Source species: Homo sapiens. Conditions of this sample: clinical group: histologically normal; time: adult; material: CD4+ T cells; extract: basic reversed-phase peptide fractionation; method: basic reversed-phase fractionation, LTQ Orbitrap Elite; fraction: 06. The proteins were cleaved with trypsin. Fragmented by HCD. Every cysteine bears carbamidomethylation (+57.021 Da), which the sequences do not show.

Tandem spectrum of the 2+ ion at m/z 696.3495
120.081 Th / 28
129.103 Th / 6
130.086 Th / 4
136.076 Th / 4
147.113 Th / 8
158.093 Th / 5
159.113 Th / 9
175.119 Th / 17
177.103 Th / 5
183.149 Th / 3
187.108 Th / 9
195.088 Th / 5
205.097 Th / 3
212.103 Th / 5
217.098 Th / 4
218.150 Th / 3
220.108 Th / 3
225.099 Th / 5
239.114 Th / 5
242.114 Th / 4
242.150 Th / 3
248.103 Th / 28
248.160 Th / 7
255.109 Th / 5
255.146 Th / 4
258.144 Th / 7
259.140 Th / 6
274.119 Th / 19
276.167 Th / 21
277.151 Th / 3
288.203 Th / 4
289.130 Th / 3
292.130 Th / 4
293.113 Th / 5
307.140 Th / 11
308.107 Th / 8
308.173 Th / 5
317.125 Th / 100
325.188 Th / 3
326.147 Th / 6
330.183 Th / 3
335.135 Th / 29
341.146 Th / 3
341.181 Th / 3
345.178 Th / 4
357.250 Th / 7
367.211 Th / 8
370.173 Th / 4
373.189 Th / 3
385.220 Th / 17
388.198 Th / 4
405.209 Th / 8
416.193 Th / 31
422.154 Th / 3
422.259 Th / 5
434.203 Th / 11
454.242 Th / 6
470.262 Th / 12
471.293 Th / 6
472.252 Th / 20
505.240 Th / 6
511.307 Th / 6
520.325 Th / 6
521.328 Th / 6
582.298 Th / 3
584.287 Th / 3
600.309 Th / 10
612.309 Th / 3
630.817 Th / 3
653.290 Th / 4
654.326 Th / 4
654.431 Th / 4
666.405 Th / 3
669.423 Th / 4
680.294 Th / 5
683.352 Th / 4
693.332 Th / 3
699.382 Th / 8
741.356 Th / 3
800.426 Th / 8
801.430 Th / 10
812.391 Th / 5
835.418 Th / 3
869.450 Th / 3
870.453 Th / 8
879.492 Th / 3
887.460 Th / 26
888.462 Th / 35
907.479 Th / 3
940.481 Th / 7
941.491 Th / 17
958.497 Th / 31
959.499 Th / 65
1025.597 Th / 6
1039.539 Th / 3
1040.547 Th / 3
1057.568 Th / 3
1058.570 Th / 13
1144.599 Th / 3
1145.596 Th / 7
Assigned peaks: y1 +K (147.113) | y2 +T (248.160) | y3 +H (385.220) | y4 +S (472.252) | y5 +Q (600.309) | y6 +V (699.382) | y7 +T (800.426) | y8 +S (887.460) | y9 +A (958.497) | y10 +V (1057.568) | y11 +S (1144.599) | b2 +[+43.0058]-GF (248.103) | b3 +S (335.135) | b4 +V (434.203) | b5 +A (505.240) | y1-H2O (129.103) | y1-NH3 (130.086) | y3-H2O (367.211) | y4-H2O (454.242) | y5-H2O (582.298) | y8-H2O (869.450) | y9-H2O (940.481) | y10-NH3 (1040.547) | b3-H2O (317.125) | b4-H2O (416.193) | a2 (220.108) | a3 (307.140) | int(SV-CO) (159.113) | int(SV) (187.108) | int(SH) (225.099) | int(HT) (239.114) | int(SVA) (258.144) | int(SHT) (326.147) | int(SVAS) (345.178) | immonium F (120.081)
Sequence: [+43.0058]-GFSVASTVQSHTK (confident, 99%)
Chemical formula: C59H94N18O21
Calculated mass: 1390.6841 Da
Precursor mass error: +0.3 ppm
Intensity explained: 51%
Source protein: Guanylate-binding protein 5 (GBP5, Q96PP8)
Position in protein: 64-76
Species: Homo sapiens
Residues whose order the peaks leave open: G1-F2